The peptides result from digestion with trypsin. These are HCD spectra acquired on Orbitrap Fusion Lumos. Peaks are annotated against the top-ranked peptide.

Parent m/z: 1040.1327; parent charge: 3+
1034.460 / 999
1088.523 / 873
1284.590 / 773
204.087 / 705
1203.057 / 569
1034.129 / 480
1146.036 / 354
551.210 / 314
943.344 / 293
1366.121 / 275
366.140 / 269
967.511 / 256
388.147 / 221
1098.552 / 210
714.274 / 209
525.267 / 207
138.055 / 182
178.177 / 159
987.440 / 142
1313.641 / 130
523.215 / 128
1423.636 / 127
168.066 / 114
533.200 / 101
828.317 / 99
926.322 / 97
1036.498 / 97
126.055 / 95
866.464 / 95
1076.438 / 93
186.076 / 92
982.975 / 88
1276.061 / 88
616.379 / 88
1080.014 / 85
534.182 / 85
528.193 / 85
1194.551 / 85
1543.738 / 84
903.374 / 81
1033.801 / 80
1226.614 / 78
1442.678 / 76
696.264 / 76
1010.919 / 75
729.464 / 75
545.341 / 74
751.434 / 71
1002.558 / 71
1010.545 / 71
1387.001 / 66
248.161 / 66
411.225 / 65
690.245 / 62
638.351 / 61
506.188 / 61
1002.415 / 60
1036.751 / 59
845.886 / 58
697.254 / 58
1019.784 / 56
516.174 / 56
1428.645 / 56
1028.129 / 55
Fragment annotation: -
Match: no reliable match